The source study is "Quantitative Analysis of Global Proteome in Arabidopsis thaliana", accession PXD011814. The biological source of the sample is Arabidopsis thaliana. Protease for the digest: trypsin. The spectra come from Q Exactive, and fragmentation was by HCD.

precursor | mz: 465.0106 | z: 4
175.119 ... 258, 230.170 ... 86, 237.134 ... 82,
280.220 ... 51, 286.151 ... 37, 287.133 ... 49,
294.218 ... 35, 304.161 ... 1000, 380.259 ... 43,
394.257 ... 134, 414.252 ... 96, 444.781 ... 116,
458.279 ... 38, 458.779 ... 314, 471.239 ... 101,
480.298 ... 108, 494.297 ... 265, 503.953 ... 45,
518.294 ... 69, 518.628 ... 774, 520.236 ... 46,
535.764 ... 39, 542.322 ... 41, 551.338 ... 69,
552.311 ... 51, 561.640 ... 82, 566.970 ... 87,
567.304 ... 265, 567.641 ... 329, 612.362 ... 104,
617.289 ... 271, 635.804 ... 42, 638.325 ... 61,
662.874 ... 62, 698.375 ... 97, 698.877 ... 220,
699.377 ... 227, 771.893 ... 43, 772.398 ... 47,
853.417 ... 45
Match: [TMT6plex]-K[TMT6plex]AEEAPRPTDER (99%)
Modifications: a TMT 6/10/11-plex tag on the N-terminus and a TMT 6/10/11-plex tag on K1 | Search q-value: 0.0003 | Observed mass: 1856.013 Da | Order not shown by the fragments: A2-E3, P6-R7, T9-D10
Annotation: y1 (175.119), cleaved tag (230.170), y2-H2O (286.151), y2-NH3 (287.133), b1^2 (294.218), y2 (304.161), b3^2 (394.257), b7^3 (414.252), b4^2 (458.779), y8^2 (471.239), b5^2 (494.297), b10^3 (518.628), y4 (520.236), y9^2 (535.764), b11^3 (561.640), b7-NH3^2 (612.362), y5 (617.289), y11^2 (635.804), y7-NH3 (853.417)